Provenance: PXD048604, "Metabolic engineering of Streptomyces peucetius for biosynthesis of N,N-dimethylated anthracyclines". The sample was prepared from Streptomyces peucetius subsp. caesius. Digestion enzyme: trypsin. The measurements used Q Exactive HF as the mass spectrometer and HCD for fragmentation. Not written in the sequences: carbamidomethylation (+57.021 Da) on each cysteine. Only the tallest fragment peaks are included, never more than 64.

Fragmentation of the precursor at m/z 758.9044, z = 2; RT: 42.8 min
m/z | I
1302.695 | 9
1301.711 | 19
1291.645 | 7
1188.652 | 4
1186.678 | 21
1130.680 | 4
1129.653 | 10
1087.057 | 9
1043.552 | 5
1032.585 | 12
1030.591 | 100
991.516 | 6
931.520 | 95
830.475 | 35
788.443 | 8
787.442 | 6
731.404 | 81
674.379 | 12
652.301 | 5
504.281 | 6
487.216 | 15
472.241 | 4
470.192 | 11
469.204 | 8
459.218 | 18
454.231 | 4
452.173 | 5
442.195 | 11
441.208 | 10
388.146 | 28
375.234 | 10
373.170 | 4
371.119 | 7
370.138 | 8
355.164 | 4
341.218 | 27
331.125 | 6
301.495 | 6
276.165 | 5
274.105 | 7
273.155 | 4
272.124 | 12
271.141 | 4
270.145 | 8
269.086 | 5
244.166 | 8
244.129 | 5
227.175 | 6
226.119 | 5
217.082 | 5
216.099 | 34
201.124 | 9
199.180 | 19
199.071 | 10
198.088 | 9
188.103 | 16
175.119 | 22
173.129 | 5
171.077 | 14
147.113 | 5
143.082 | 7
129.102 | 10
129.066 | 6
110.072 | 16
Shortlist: {"NTDGVVTVGGLEVTR": 0.70, "NTDGVVTVGGIEVTR": 0.25}
Leucine and isoleucine cannot be told apart here.
Neutral mass: 1515.794 Da
Assigned peaks for the first candidate: {"1030.59": "y10", "931.52": "y9", "731.40": "y7", "830.48": "y8", "216.10": "b2", "388.15": "b4", "175.12": "y1", "1186.68": "y12", "1301.71": "y13", "459.22": "a5", "188.10": "a2", "487.22": "b5", "674.38": "y6", "272.12": "internal DGV", "470.19": "b5-NH3", "1129.65": "y11", "375.23": "y3", "199.07": "b2-NH3", "198.09": "b2-H2O", "201.12": "internal VT", "469.20": "b5-H2O", "370.14": "b4-H2O", "371.12": "b4-NH3", "274.11": "internal TDG", "331.13": "b3", "504.28": "y4", "276.17": "y2", "173.13": "internal VT-CO", "217.08": "internal TD", "373.17": "internal TDGV"}